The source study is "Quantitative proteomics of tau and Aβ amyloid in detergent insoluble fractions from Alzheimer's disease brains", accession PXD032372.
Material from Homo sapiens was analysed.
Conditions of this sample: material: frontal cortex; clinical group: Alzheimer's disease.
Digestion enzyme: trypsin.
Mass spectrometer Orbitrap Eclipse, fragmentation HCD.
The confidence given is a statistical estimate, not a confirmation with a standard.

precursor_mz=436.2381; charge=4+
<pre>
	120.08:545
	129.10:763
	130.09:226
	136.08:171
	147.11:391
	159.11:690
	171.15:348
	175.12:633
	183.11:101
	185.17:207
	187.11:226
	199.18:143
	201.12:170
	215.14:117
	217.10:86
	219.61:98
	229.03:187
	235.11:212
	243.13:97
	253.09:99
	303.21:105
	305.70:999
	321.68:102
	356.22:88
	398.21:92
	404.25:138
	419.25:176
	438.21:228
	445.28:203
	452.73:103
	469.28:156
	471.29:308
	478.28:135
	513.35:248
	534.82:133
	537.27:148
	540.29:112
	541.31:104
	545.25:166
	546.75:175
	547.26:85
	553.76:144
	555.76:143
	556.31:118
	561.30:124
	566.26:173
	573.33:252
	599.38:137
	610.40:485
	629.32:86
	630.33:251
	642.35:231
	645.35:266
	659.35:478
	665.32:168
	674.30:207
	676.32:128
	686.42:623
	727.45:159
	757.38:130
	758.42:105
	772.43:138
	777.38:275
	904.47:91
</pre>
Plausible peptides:
- KAESEELEVQKPQVK (firm, 99%)
PTMs: none
Chemical formula: C75H128N20O27
Mass error: -1.4 ppm
Matched intensity: 21%
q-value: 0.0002
Source protein: SRC kinase signaling inhibitor 1 (SRCIN1, Q9C0H9)
Protein positions: 1040-1054
Precursor neutral mass: 1740.923 Da
Residues whose order the peaks leave open: K1-E5, E8-V9, P12-V14
Labelled peaks:
mz,ion
147.11,y1
471.29,y4
599.38,y5
727.45,y6
478.28,y8^2
534.82,y9^2
545.25,b5
674.30,b6
129.10,y1-H2O
130.09,y1-NH3
469.28,y8-H2O^2
183.11,b2-NH3
398.21,b4-H2O